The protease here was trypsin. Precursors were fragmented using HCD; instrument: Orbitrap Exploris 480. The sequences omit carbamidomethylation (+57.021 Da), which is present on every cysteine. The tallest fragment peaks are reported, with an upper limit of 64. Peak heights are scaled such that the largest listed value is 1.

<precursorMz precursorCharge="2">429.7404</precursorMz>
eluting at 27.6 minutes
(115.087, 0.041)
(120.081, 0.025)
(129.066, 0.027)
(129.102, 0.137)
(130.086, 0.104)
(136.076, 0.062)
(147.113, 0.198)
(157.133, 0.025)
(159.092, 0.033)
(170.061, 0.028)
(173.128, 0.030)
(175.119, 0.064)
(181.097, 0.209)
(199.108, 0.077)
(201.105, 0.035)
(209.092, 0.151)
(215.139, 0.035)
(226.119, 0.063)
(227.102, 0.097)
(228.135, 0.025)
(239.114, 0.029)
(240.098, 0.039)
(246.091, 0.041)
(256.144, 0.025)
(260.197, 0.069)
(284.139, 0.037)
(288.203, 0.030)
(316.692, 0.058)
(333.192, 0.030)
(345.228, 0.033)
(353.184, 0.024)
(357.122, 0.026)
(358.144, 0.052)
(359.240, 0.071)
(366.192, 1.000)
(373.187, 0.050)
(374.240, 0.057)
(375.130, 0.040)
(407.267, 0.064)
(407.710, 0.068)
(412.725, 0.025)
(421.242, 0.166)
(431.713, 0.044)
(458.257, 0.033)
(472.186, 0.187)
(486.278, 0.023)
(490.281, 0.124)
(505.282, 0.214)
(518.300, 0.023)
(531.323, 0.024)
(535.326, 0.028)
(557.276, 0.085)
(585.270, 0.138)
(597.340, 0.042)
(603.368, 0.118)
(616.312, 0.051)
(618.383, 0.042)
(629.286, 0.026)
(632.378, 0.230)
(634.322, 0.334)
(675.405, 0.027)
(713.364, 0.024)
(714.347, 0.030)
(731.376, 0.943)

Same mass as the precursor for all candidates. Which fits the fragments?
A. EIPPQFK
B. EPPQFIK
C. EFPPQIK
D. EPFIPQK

EPPQFIK, listed as B. Matching b and y ions: 1 for A, 7 for B, 2 for C and 4 for D.

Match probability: 0.98
Identified fragments:
120.081: imm(F)
129.102: y1-H2O
130.086: y1-NH3
147.113: y1
199.108: a2
209.092: b2-H2O
227.102: b2
260.197: y2
316.692: y5 2+
407.267: y3
518.300: y4-NH3
535.326: y4
632.378: y5